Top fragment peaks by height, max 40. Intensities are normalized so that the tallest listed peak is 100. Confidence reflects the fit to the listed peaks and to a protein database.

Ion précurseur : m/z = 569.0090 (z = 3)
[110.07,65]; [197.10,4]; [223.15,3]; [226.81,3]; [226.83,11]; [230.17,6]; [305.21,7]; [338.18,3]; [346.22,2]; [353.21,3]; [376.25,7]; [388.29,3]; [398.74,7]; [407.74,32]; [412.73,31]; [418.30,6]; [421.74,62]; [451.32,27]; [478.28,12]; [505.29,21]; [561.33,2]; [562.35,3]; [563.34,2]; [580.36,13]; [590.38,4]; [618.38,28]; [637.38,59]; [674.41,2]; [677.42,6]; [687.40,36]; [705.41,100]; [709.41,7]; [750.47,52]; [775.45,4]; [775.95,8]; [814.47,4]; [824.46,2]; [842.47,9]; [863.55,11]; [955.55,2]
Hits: {"(tmtpro)-AELSHLLGEK(tmtpro)": 0.99}
Precursor mass error: -0.9 ppm
Share of listed intensity explained: 84%
Neutral mass: 1704.005 Da
Stretches of unproven order: none
Explained peaks: [(451.32, "y1"), (580.36, "y2"), (637.38, "y3"), (750.47, "y4"), (863.55, "y5"), (376.25, "b1"), (505.29, "b2"), (618.38, "b3"), (705.41, "b4"), (842.47, "b5"), (421.74, "b5^2"), (955.55, "b6"), (478.28, "b6^2"), (563.34, "b8^2"), (562.35, "y2-18"), (687.40, "b4-18"), (824.46, "b5-18"), (412.73, "b5-18^2"), (590.38, "a3"), (677.42, "a4"), (814.47, "a5"), (338.18, "int(LSH)"), (110.07, "imm H"), (305.21, "cleaved tag")]

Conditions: Protease: trypsin. Acquisition was done on Orbitrap Fusion Lumos.